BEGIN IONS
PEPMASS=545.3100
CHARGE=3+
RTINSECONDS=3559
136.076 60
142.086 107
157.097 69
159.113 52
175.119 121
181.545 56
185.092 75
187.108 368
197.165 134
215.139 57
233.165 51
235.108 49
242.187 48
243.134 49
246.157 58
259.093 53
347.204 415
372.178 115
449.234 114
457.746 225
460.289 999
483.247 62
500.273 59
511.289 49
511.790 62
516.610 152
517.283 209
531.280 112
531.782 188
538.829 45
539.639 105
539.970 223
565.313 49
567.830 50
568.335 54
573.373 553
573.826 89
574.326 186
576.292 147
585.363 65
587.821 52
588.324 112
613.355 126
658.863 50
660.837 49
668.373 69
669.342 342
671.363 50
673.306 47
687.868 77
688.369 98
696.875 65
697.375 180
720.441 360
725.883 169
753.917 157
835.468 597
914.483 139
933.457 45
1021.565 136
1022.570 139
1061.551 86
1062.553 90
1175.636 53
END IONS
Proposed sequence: KIEEIK[Carboxymethyl]DFLLTAR
Posterior probability: 75%
Other candidates: none of these, 25%
Peak labels: 175.119 is y1+, 215.139 is int(LT), 242.187 is b2+, 243.134 is int(IE), 246.157 is y2+, 259.093 is int(EE), 347.204 is y3+, 372.178 is int(IEE), 449.234 is b7-NH3++, 457.746 is b7++, 460.289 is y4+, 483.247 is b4-NH3+, 500.273 is b4+, 511.289 is y8++, 511.790 is y8++ isotope, 531.280 is b8++, 539.639 is precursor-NH3+++, 567.830 is y9++, 568.335 is y9++ isotope, 573.373 is y5+, 585.363 is a5+, 587.821 is b9++, 613.355 is b5+, 687.868 is y11-H2O++, 688.369 is y11-H2O++ isotope, 696.875 is y11++, 720.441 is y6+, 835.468 is y7+, 914.483 is b7+, 1021.565 is y8+, 1022.570 is y8+ isotope, 1061.551 is b8+, 1062.553 is b8+ isotope

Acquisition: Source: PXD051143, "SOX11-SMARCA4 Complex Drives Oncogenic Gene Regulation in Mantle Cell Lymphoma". Origin (species): Homo sapiens. Experimental condition: strain: JVM2; material: nuclear protein extract; genotype: BioID2-SOX11 fusion; treatment: doxycycline 0.1 ug/mL and biotin 50 uM; time: 24 h; extract: streptavidin pull-down of biotinylated proteins. Digestion: trypsin. Fragment spectra were generated by HCD and measured on Orbitrap Fusion Lumos.